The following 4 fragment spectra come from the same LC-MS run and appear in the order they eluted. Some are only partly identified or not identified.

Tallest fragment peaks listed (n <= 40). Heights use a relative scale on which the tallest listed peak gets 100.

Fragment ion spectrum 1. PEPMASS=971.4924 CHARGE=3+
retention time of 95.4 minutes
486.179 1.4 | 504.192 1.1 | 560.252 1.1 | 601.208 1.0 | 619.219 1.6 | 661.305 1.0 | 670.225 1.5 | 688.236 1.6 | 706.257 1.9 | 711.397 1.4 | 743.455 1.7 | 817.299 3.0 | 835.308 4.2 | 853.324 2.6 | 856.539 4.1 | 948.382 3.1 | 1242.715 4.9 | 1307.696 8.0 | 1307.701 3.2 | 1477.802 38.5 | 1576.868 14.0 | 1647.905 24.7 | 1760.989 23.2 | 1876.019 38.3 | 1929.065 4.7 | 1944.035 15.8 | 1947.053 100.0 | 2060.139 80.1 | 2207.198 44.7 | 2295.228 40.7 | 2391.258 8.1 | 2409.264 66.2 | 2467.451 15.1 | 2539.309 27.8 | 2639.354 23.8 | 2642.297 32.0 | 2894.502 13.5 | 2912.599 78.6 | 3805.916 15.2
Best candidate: no confident match

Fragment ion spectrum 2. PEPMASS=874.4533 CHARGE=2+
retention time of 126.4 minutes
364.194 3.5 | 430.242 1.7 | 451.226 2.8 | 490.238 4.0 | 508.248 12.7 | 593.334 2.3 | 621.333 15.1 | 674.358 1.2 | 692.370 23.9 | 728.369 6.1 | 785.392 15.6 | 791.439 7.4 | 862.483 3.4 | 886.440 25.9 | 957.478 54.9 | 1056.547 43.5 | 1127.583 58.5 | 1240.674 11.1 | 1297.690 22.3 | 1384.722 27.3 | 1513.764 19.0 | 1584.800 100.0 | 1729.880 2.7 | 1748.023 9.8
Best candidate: unassigned

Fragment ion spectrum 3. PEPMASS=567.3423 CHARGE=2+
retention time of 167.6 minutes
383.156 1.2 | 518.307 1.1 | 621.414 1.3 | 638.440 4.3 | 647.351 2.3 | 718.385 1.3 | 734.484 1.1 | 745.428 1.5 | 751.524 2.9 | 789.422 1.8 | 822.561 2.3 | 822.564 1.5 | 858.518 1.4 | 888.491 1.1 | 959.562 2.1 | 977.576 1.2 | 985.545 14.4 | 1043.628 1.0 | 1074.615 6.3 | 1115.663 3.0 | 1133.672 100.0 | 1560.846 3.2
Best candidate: unidentified

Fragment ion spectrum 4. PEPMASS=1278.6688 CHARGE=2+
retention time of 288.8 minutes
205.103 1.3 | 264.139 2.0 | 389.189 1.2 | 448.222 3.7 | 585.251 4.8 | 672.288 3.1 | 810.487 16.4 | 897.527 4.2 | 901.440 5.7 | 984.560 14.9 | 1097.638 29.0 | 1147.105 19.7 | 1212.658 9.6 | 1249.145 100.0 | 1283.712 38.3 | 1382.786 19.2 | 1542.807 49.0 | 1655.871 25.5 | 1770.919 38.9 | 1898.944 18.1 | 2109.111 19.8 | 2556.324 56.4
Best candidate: unknown

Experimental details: Biological source: Physcomitrium patens. Peptides were generated by digestion with trypsin. The instrument in this experiment was LTQ Orbitrap Velos.